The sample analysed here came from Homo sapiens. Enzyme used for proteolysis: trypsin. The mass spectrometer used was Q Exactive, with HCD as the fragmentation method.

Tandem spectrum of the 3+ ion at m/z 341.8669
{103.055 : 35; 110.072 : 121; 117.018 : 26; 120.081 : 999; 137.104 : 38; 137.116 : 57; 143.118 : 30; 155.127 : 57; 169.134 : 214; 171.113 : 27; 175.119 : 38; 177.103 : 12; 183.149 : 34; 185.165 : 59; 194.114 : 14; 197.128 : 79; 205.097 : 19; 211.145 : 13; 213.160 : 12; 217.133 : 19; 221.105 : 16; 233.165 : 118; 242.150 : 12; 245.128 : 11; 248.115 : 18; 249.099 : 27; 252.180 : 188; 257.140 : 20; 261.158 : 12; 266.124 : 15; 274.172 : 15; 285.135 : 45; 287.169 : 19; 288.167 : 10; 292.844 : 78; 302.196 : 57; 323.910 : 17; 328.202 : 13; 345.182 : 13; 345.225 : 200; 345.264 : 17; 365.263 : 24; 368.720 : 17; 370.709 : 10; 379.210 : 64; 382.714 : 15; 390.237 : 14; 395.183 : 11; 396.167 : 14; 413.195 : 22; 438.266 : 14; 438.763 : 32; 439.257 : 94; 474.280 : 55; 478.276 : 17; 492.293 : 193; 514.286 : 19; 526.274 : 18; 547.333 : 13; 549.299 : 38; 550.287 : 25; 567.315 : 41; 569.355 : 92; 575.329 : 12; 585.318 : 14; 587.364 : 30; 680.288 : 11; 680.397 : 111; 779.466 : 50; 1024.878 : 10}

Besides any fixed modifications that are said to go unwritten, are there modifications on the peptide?
Yes, the peptide bears a heavy SILAC label on K8.

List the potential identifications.
FPVIQHFK(+8), very high

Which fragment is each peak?
155.13: y1, 302.20: y2, 439.26: y3, 567.32: y4, 680.40: y5, 779.47: y6, 390.24: y6++, 438.76: y7++, 292.84: y7+++, 245.13: b2, 137.12: y1-H2O, 549.30: y4-H2O, 550.29: y4-NH3, 217.13: a2, 169.13: internal PV-CO, 185.17: internal VI-CO, 197.13: internal PV, 213.16: internal VI, 242.15: internal IQ, 257.14: internal HF-CO, 266.12: internal QH, 285.14: internal HF, 379.21: internal IQH, 413.20: internal QHF, 478.28: internal VIQH, 526.27: internal IQHF, 575.33: internal PVIQH, 110.07: immonium H, 120.08: immonium F